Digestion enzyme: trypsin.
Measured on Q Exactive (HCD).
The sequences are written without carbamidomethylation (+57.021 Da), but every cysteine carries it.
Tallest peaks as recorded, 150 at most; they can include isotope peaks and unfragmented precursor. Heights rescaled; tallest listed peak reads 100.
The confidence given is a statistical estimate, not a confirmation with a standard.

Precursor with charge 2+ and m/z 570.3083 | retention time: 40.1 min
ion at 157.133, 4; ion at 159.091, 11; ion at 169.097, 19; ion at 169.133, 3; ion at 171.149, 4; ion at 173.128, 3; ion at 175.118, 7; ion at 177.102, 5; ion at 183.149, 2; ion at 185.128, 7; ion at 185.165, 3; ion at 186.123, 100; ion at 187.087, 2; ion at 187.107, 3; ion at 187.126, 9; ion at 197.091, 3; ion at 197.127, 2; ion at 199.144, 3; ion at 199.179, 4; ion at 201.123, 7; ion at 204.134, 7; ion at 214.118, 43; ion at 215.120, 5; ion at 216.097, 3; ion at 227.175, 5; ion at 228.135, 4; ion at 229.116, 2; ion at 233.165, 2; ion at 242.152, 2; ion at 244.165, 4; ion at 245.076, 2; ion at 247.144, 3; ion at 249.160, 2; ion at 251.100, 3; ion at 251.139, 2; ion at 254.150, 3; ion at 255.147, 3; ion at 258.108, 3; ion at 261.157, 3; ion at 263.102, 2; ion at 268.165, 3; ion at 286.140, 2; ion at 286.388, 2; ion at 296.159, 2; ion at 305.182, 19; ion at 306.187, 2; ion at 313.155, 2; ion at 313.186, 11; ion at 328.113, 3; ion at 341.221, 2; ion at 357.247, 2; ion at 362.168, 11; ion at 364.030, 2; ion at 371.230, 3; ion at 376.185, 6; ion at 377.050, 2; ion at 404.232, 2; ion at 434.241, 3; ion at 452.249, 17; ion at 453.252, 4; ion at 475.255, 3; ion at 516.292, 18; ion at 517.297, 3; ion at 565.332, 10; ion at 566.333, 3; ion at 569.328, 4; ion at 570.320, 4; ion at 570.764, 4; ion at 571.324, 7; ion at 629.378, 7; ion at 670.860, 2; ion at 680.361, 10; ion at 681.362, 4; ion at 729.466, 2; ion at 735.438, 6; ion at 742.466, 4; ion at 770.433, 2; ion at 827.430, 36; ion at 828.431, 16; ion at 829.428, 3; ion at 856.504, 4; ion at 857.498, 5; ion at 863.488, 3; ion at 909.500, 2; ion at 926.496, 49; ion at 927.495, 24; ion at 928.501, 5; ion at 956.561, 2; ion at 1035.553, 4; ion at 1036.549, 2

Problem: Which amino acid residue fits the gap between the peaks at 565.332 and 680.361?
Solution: A residue mass of 115.027, that of aspartate (D), matches the observed gap of 115.029.

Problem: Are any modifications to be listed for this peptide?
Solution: None to report.

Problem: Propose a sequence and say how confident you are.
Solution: NVVFDIFTGK
Match probability: 99%

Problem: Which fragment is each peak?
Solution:
171.149,int VV-CO
186.123,a2
187.107,y2-NH3
187.126,a2 isotope
197.091,b2-NH3
199.144,int VV
201.123,int DI-CO
204.134,y2
214.118,b2
215.120,b2 isotope
229.116,int DI
233.165,int IF-CO
247.144,int VF
261.157,int IF
263.102,int FD
296.159,b3-NH3
305.182,y3
306.187,y3 isotope
313.186,b3
362.168,int VFD
376.185,int FDI
434.241,y4-H2O
452.249,y4
453.252,y4 isotope
475.255,int VFDI
565.332,y5
566.333,y5 isotope
680.361,y6
681.362,y6 isotope
827.430,y7
828.431,y7 isotope
829.428,y7 2nd isotope
926.496,y8
927.495,y8 isotope
928.501,y8 2nd isotope

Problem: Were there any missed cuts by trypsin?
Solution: None were missed.

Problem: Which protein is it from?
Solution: trans-cinnamate 4-monooxygenase (LOC104217798, A0A1U7VVJ8, Nicotiana sylvestris), residues 104 to 113; the same sequence is also encoded elsewhere (other genes: 4).

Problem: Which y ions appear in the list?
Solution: y2, y3, y4, y5, y6, y7 and y8.